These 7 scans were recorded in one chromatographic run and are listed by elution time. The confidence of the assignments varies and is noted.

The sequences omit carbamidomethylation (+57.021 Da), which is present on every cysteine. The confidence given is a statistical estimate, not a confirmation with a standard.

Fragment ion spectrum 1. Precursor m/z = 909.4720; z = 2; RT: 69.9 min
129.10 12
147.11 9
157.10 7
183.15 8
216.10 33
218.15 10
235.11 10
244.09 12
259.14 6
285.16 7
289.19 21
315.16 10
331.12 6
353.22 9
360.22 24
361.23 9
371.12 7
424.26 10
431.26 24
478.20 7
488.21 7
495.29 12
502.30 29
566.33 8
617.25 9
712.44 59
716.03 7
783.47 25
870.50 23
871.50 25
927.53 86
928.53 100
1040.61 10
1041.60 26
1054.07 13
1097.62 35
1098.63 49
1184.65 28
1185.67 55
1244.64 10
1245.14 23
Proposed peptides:
#1 GVFSNESGLGSAPIAAAAAK | 99%
Mods: none
Elemental formula: C79H128N22O27
Bonds covered: 14 of 19
Protein match: Sodium:alanine symporter family protein (IGS65_002420, A0AAX1K3N9)
Order not shown by the fragments: G1-V2, F3-E6, P13-I14
Marked peaks: 147.11 y1; 218.15 y2; 289.19 y3; 360.22 y4; 431.26 y5; 502.30 y6; 712.44 y8; 783.47 y9; 870.50 y10; 927.53 y11; 1040.61 y12; 1097.62 y13; 1184.65 y14; 157.10 b2; 488.21 b5-NH3; 617.25 b6-NH3; 129.10 a2; 216.10 GSA internal; 235.11 FS internal; 244.09 NE internal; 285.16 AAAA internal; 315.16 SGLG internal; 331.12 SNE internal; 353.22 APIA internal; 424.26 PIAAA internal; 495.29 PIAAAA internal; 871.50 y10 isotope; 928.53 y11 isotope

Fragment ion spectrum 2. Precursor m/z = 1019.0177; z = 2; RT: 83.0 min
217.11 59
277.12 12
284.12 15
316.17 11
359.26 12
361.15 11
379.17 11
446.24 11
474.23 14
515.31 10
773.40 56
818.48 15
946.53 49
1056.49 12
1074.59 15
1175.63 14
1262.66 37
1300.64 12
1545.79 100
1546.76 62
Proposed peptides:
#1 YGIGTPGESTQGAGSIAMLVK | 90%
Mods: none
Elemental formula: C88H145N23O30S
Bonds covered: 7 of 20
Protein match: Hydroxymethylglutaryl-CoA synthase (IGS65_003480, A0AAX1K430)
Order not shown by the fragments: Y1-T5, P6-E8, G12-A13, G14-M18, L19-K21
Marked peaks: 359.26 y3; 818.48 y8; 946.53 y10; 1074.59 y11; 1175.63 y12; 1262.66 y13; 1545.79 y16; 773.40 y16++; 316.17 b3-H2O; 474.23 b5-H2O

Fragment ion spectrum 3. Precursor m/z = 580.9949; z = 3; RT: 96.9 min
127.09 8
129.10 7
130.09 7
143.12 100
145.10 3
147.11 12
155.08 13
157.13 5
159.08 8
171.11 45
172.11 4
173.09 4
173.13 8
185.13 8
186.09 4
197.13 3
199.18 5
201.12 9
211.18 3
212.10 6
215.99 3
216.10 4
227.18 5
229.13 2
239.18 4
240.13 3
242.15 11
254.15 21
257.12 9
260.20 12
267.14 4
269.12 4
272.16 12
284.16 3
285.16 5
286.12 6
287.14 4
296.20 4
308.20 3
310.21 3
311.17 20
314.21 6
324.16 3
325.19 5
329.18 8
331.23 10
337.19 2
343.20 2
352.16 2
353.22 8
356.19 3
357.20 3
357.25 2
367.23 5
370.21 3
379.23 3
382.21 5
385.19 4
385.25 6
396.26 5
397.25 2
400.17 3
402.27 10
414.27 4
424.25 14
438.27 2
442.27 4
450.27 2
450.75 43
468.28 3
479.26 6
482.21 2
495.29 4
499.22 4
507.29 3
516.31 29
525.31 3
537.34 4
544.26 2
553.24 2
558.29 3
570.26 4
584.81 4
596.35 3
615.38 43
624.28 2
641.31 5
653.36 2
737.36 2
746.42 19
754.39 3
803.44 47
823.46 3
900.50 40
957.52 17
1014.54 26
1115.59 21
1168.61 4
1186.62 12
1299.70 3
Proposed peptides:
#1 GIASILATGGPGMVNAALK | 99%
Mods: none
Elemental formula: C76H133N21O23S
Bonds covered: 17 of 18
Protein match: Aldehyde-alcohol dehydrogenase (adhE, A0AAX1K2M4)
Order not shown by the fragments: G1-I2
Marked peaks: 147.11 y1; 260.20 y2; 331.23 y3; 402.27 y4; 516.31 y5; 615.38 y6; 308.20 y6++; 746.42 y7; 803.44 y8; 900.50 y9; 450.75 y9++; 957.52 y10; 479.26 y10++; 1014.54 y11; 1115.59 y12; 558.29 y12++; 1186.62 y13; 1299.70 y14; 171.11 b2; 242.15 b3; 329.18 b4; 442.27 b5; 129.10 y1-H2O; 130.09 y1-NH3; 314.21 y3-NH3; 385.25 y4-NH3; 1168.61 y13-H2O; 584.81 y13-H2O++; 311.17 b4-H2O; 424.25 b5-H2O; 537.34 b6-H2O; 823.46 b10-H2O; 143.12 a2; 414.27 a5; 127.09 GP-CO internal; 145.10 AT-CO internal; 155.08 GP internal; 157.13 IA-CO internal; 159.08 AS internal; 173.09 AT internal; 173.13 SI-CO internal; 185.13 IA internal; 186.09 NA internal; 199.18 IL-CO internal; 201.12 SI internal; 212.10 GGP internal; 216.10 TGG internal; 227.18 IL internal; 254.15 IAS-H2O internal; 257.12 NAA internal; 269.12 GGPG internal; 272.16 IAS internal; 285.16 VNA internal; 286.12 PGM internal; 287.14 ATGG internal; 343.20 LATG internal; 356.19 VNAA internal; 370.21 NAAL internal; 385.19 PGMV internal

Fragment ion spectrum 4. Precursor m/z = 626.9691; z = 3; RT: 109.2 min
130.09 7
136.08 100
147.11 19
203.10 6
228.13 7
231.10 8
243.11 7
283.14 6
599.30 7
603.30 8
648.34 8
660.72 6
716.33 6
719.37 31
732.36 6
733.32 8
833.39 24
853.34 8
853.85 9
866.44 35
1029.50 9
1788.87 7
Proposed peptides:
#1 TEATGYGAVYFAEQMLK | 90%
Mods: none
Elemental formula: C85H127N19O27S
Bonds covered: 6 of 16
Protein match: Glutamate dehydrogenase (gdhA, A0AAX1K488)
Order not shown by the fragments: T1-E2, A3-V9, E13-L16
Marked peaks: 147.11 y1; 648.34 y5; 719.37 y6; 866.44 y7; 1029.50 y8; 231.10 b2; 130.09 y1-NH3; 733.32 b8-H2O; 203.10 a2; 228.13 GAV internal; 136.08 Y immonium

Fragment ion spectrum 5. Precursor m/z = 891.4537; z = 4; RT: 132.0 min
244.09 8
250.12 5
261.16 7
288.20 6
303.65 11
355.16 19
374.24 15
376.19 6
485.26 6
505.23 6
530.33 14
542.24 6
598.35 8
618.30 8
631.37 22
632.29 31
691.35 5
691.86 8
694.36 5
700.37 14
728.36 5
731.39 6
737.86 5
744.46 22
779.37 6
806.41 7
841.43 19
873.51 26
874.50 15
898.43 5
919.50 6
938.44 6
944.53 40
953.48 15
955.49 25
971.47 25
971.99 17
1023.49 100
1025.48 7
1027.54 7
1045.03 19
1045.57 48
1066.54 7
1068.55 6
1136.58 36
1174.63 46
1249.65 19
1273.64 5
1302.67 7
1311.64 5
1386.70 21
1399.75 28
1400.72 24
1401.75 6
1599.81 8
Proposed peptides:
#1 NLKELNENIENYFGDAVGGVHLLPFFPSTGDR | 90%
Mods: none
Elemental formula: C161H240N42O50
Bonds covered: 15 of 31
Protein match: Sucrose phosphorylase (gtfA, P10249)
Order not shown by the fragments: N1-E4, N6-E7, E10-N11, G14-V17, G18-V20, P24-F25, P27-R32
Marked peaks: 632.29 y6; 779.37 y7; 1023.49 y9; 1136.58 y10; 1249.65 y11; 1386.70 y12; 1599.81 y15; 971.47 y19++; 1045.03 y20++; 485.26 b4; 598.35 b5; 841.43 b7; 955.49 b8; 1068.55 b9; 1311.64 b11; 737.86 b12++; 938.44 b8-NH3; 244.09 GDA internal
Further peaks fit a co-eluting peptide: ILFLDEPAAGMNPQETAELTELIR, charge 3, m/z 891.13; its peaks: 288.20 y2; 374.24 b3; 530.33 y4; 631.37 y5; 744.46 y6; 944.53 y8; 1027.54 b10; 1174.63 y10

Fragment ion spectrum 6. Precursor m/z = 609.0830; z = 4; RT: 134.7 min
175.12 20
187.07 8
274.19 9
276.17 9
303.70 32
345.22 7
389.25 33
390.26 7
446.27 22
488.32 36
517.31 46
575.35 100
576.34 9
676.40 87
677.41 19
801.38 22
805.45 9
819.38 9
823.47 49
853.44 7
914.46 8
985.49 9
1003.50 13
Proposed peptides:
#1 GELGENLENLIHITINGVATGLR | 60%
Marked peaks: 175.12 y1; 345.22 y3; 446.27 y4; 517.31 y5; 187.07 b2

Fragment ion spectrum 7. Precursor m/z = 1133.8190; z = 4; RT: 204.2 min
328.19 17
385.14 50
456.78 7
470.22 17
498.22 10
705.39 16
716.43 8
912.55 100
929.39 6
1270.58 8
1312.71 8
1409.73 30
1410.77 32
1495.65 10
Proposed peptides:
#1 VDLVDDEELLELVEMEIRDLLSEYDFPGDDIPVIQGSALK | 60%
Marked peaks: 716.43 y7; 912.55 y9; 456.78 y9++; 1312.71 y13; 705.39 y14++; 328.19 b3; 385.14 PGDD internal; 498.22 PGDDI internal

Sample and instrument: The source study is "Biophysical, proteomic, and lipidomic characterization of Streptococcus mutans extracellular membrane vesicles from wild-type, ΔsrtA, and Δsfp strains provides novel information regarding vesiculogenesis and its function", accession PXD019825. The material is from Streptococcus mutans serotype C. The sample: material: cytoplasmic membrane; medium: Terleckyj defined medium; genotype: srtA deletion. Enzyme: trypsin. Data acquired on Q Exactive HF.